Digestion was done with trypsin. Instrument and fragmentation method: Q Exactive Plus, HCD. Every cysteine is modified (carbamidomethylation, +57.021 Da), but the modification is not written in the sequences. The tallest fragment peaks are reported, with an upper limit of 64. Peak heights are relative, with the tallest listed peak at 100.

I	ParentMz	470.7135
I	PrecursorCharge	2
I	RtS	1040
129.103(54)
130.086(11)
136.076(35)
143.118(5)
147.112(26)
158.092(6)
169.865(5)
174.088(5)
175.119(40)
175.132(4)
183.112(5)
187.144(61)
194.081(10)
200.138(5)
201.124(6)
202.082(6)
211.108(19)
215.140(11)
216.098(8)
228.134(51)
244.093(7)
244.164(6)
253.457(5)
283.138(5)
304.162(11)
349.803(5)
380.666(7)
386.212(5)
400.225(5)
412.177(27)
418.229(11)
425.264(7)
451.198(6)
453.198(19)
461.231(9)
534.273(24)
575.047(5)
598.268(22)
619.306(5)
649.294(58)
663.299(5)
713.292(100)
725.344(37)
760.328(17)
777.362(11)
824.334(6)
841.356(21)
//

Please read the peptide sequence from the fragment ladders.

The precursor at m/z 470.7135 with charge 2+ has a neutral mass of 939.412 Da.

y series read C-terminus first; origin at water plus a proton (19.018):
y1 175.119: +156.101 = R
y2 304.162: +129.043 = E
y3 451.198: +147.036 = M(+15.99)
y4 598.268: +147.070 = F
y5 713.292: +115.024 = D
y6 841.356: +128.064 = Q
Gap from the last y ion to MH+: 99.06 = V

The match is the peptide VQDFM(ox)ER. Its calculated mass is 939.412 Da.

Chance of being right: 99%
Annotation:
713.292 y5
649.294 y5-CH4SO
228.134 b2
175.119 y1
412.177 y6-H2O^2
598.268 y4
841.356 y6
211.108 b2-NH3
304.162 y2
824.334 y6-NH3
158.092 y1-NH3
451.198 y3
200.138 a2